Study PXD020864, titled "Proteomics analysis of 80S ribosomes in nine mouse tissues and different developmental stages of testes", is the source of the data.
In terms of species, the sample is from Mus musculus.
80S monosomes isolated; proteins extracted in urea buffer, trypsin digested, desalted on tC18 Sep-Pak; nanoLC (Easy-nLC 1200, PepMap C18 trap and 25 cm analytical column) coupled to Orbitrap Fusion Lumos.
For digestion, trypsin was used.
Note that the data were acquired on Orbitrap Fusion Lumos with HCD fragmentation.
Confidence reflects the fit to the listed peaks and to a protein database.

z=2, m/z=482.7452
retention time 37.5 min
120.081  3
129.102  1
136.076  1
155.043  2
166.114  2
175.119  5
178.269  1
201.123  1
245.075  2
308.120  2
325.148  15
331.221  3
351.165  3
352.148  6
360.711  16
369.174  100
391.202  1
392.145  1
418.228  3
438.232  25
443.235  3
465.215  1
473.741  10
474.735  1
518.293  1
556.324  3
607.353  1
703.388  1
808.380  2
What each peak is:
mz,ion
175.12,y1
331.22,y2
360.71,y5(2+)
418.23,y6(2+)
245.08,b2
392.15,b3
443.24,y3-NH3
556.32,y4-NH3
703.39,y5-NH3
473.74,p-H2O(2+)
120.08,immonium F
ID: EDFLERR
Conf.: 98%
Modified residues: none; Matched intensity: 23%; Backbone bonds with an ion: 5 of 6; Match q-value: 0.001; Protein: Small ribosomal subunit protein uS4 (Rps9, Q6ZWN5); Position in protein: 103-109; Taxon: Mus musculus; Specificity: one end was not made by the enzyme